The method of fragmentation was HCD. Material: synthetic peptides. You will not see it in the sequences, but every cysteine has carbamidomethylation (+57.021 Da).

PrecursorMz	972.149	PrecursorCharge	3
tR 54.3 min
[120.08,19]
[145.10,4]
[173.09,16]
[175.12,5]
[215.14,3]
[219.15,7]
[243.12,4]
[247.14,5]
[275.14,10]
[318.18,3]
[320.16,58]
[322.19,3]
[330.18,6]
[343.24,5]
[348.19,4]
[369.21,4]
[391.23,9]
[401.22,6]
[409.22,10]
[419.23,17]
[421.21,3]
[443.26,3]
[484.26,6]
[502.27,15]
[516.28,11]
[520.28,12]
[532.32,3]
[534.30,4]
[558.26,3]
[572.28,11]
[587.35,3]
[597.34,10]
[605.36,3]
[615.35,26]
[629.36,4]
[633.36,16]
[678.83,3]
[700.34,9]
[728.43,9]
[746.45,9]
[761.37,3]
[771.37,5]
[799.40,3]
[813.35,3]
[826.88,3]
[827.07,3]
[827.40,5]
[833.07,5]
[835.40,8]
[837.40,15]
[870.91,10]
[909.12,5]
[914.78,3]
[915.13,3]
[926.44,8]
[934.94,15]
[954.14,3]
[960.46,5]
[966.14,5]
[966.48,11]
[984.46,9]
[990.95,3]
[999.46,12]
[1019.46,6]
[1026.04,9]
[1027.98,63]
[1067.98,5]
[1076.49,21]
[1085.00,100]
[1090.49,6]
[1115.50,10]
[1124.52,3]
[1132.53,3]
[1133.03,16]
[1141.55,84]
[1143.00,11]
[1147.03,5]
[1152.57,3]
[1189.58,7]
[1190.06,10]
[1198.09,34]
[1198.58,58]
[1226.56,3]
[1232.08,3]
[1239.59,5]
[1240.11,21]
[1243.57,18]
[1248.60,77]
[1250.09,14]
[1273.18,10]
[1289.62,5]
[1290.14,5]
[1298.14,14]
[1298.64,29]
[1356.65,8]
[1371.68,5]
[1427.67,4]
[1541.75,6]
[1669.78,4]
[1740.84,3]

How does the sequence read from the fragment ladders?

From precursor m/z 972.149 and charge 3+, the neutral mass comes to 2913.425 Da.

y series, C-terminal residue first, counted from water plus a proton (19.018):
y1 175.12: +156.10 = R
y2 322.19: +147.07 = F
y3 409.22: +87.03 = S
y4 572.28: +163.06 = Y
y5 700.34: +128.06 = Q
y6 837.40: +137.06 = H
y7 984.46: +147.06 = F
y8 1115.50: +131.04 = M
y9 1243.57: +128.07 = Q
y10 1356.65: +113.08 = L/I
y11 1427.67: +71.02 = A
y13 1669.78: +242.11 = perhaps E + L/I, or N + Q (order unknown)
Mass difference, last y ion to MH+: 1244.65 = an open gap

Reading the b ions from the N-terminus, with a proton (1.007) as the start:
b2 173.09: +172.08 = perhaps A + T (order unknown)
b3 320.16: +147.07 = F
b4 419.23: +99.07 = V
b5 520.28: +101.05 = T
b6 633.36: +113.08 = L/I
b7 746.45: +113.09 = L/I

b 746.45 plus y 1669.78 differs from the neutral mass plus two protons by 499.21 = an open gap

What the steps support is <gap 172.08>FVTLL<gap 499.21><gap 242.11>ALQMFHQYSFR; they leave the rest open. I and L are not distinguished.

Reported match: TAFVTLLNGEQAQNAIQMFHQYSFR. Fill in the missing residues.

172.08 Da is TA, whose residues add up to 172.085.
499.21 Da is NGEQA, whose residues add up to 499.203.
242.11 Da is QN, whose residues add up to 242.102.
Its calculated mass is 2913.423 Da, and the precursor gives 2913.425.

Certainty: almost certain, 99%
Matched peaks:
mz,ion
120.08,Imm-F
145.10,a2
173.09,b2
175.12,y1
215.14,int TL
219.15,int FV-CO
247.14,int FV
318.18,int AFV
320.16,b3
322.19,y2
330.18,int FVT-H2O
348.19,int FVT
391.23,a4
401.22,b4-H2O
409.22,y3
419.23,b4
502.27,b5-H2O
520.28,b5
558.26,y8²⁺
572.28,y4
605.36,a6
615.35,b6-H2O
633.36,b6
678.83,y10²⁺
700.34,y5
728.43,b7-H2O
746.45,b7
771.37,y12²⁺
826.88,y13-NH3²⁺
835.40,y13²⁺
837.40,y6
870.91,y14²⁺
926.44,y15-NH3²⁺
934.94,y15²⁺
966.14,precursor-H2O³⁺
966.48,precursor-NH3³⁺
984.46,y7
990.95,y16-NH3²⁺
999.46,y16²⁺
1019.46,y17-NH3²⁺
1027.98,y17²⁺
1076.49,y18-NH3²⁺
1085.00,y18²⁺
1115.50,y8
1132.53,y19-H2O²⁺
1133.03,y19-NH3²⁺
1141.55,y19²⁺
1189.58,y20-NH3²⁺
1198.09,y20²⁺
1226.56,y9-NH3
1239.59,y21-H2O²⁺
1240.11,y21-NH3²⁺
1243.57,y9
1248.60,y21²⁺
1289.62,y22-NH3²⁺
1298.14,y22²⁺
1298.64,y22²⁺ iso1
1356.65,y10
1371.68,y23²⁺
1427.67,y11
1541.75,y12
1669.78,y13
1740.84,y14